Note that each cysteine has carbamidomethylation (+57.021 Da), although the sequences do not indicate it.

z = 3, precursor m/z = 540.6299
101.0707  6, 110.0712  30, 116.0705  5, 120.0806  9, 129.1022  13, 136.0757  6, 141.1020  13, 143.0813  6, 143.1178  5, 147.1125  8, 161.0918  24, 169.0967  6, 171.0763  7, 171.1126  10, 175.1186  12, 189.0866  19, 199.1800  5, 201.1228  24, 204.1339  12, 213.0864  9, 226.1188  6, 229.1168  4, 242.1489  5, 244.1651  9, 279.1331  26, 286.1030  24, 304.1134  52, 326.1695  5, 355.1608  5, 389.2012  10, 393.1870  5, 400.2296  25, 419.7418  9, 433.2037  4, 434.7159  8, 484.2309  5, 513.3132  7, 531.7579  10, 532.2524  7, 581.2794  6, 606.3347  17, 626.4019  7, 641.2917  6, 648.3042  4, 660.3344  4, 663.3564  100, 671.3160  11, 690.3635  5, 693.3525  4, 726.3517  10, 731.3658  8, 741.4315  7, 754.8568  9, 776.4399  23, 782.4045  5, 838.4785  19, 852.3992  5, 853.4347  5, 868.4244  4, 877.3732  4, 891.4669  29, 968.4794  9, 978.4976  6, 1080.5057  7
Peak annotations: y1 175.1186 | y3 400.2296 | y4 513.3132 | y5 626.4019 | y6 741.4315 | y7 838.4785 | y7²⁺ 419.7418 | b7 782.4045 | b6-H2O 693.3525 | imm Q 101.0707
Proposed sequence: EKVPEQAPDIIPQR (0.90)
Modified residues: none
Formula: C71H118N20O23
Monoisotopic mass: 1618.8679 Da
Precursor mass error: +0.0 ppm
Observed mass: 1618.868 Da
Likely interfering peptide: TSDIGGFQVR, 2+, precursor 540.28. Ions: b2 189.0866 | b3 304.1134 | y5 606.3347 | y6 663.3564 | y7 776.4399 | y8 891.4669 | y9 978.4976

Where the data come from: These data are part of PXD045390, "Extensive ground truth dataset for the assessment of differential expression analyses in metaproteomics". Protein cleavage by trypsin. The instrument in this experiment was Orbitrap Exploris 480; ions were fragmented by HCD.